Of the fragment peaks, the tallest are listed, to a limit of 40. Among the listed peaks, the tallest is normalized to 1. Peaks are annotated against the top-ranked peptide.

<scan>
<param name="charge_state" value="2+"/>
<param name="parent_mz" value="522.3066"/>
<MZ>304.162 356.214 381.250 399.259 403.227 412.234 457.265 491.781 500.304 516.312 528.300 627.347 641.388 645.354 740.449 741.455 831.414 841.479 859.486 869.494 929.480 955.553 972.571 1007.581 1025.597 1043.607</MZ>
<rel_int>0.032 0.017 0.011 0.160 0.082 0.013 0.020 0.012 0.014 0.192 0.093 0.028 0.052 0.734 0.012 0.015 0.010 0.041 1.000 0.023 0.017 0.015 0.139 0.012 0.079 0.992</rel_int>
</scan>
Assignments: y2+ +ER = 304.16, y3+ +V = 403.23, y4+ +I = 516.31, y5+ +E = 645.35, y6+ +K[+86.0368] = 859.49, y7+ +L = 972.57, b3+ +ALK[+86.0368] = 399.26, b4+ +E = 528.30, b5+ +I = 641.39, b6+ +V = 740.45, b7+ +E = 869.49, y5-H2O+ = 627.35, y6-H2O+ = 841.48, b3-H2O+ = 381.25, a4+ = 500.30, precursor+ = 1043.61, internal LK[+86.0368]E = 457.27
Candidate peptides:
* ALK[+86.0368]EIVER, highly likely
Elemental formula: C46H82N12O15; Matched intensity: 95%; Bonds covered: 7 of 7; Taxon: Mus musculus

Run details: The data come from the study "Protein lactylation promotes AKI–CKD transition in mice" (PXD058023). Material from Mus musculus was analysed. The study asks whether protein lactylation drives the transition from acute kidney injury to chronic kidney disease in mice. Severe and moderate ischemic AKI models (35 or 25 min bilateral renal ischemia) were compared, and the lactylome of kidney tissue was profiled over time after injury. The sample: material: kidney. The digesting enzyme was trypsin. Tandem mass spectra were obtained on timsTOF Pro. Multiply charged fragments may be listed at their singly charged m/z, since the data were charge-deconvoluted.